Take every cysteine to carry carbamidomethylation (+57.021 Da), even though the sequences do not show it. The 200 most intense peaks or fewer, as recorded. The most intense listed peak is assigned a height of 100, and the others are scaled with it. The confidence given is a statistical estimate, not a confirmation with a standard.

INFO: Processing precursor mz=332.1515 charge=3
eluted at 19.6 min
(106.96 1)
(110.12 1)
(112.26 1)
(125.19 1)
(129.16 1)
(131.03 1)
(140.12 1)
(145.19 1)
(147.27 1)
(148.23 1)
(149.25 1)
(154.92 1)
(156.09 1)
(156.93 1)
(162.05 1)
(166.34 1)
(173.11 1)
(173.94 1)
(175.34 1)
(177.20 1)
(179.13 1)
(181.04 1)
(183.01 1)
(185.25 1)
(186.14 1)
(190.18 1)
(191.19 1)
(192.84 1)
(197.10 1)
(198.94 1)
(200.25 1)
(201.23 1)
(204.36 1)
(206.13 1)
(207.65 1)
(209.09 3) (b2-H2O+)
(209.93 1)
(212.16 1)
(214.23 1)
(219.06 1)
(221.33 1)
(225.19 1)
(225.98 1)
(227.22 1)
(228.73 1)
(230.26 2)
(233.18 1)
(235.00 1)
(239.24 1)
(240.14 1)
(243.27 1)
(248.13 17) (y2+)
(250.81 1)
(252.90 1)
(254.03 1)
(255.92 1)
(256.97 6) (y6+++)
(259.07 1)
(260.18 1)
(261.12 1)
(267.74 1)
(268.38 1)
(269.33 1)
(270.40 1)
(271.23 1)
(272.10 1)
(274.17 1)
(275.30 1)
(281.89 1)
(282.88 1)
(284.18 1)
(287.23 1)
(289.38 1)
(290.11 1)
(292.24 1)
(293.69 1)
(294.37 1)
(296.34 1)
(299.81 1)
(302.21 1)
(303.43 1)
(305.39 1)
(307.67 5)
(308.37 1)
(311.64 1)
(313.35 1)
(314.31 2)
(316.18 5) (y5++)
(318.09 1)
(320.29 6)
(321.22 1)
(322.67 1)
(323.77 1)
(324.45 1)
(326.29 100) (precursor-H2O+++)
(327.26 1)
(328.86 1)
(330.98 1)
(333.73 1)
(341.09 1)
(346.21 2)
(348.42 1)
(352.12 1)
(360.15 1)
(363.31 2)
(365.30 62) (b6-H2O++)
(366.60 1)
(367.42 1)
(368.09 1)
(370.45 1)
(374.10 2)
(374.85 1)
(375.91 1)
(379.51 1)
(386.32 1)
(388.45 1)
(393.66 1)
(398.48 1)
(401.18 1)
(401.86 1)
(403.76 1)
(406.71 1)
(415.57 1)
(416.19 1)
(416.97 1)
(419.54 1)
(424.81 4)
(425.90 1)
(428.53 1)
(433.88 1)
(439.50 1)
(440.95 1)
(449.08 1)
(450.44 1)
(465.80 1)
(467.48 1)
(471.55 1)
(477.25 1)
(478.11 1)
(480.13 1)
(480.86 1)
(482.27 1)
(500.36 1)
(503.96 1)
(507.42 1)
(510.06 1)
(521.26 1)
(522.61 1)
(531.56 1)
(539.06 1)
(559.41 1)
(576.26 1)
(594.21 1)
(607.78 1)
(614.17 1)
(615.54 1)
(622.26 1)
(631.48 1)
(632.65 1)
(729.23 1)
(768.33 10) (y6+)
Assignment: EPHMHDTK (prob. 0.99)
Modified residues: none
Molecular formula: C41H63N13O14S
Theoretical neutral mass: 993.4338 Da
Matched intensity: 81%
Cleavages seen: 3 of 7
Source protein: Uncharacterized protein (NPIL_72651, A0A8X6IZR8)
Residues: 176-183
Organism: Nephila pilipes
Measured neutral mass: 993.433 Da

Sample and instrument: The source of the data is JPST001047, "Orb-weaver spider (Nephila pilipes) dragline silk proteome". The sample derives from Nephila pilipes. Conditions of this sample: material: dragline silk. Cleavage enzyme: trypsin. Acquisition was done on LTQ Orbitrap. The fragment scans are low resolution (about ±0.5 m/z).